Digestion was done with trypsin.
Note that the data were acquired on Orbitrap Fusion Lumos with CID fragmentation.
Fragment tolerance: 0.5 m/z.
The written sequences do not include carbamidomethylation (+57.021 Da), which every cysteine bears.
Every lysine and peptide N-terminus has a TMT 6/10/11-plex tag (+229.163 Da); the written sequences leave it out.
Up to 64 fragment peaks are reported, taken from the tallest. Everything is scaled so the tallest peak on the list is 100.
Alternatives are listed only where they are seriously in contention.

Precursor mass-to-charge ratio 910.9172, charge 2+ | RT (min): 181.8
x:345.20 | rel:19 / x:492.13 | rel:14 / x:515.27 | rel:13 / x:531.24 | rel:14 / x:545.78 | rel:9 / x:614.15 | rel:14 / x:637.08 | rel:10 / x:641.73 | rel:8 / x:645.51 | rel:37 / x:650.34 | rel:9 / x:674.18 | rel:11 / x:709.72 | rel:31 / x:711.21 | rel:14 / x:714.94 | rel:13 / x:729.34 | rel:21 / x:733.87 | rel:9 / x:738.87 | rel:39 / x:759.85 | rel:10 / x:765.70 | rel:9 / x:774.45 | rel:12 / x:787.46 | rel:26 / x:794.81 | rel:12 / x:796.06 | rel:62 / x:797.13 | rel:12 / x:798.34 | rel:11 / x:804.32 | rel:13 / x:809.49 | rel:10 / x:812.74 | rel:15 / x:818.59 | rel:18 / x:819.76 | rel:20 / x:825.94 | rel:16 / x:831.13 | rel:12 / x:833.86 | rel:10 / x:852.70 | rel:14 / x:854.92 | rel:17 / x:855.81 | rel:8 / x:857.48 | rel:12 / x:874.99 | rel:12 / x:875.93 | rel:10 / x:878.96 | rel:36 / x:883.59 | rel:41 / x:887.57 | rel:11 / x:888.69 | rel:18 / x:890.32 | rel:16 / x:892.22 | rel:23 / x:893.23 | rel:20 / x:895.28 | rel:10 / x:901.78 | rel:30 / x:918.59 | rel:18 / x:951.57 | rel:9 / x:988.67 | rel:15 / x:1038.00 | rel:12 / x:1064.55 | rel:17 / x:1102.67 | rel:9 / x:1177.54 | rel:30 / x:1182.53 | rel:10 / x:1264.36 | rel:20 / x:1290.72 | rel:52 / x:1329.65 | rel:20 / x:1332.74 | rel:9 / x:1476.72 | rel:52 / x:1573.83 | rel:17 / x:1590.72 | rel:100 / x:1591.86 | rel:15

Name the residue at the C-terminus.
Aspartate [D].

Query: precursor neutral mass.
1819.820 Da. Working: subtract the proton mass 1.00728 from the m/z, then multiply by 2.

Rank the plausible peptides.
CVGVGESDGSIWNPD
Estimated confidence: firm

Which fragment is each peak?
y3 345.20 | y4 531.24 | b4 645.51 | prec-H2O++ 901.78 | b7 918.59 | b10 1177.54 | b11 1290.72 | y13 1332.74 | b12 1476.72 | b13-NH3 1573.83 | b13 1590.72 | b13 iso1 1591.86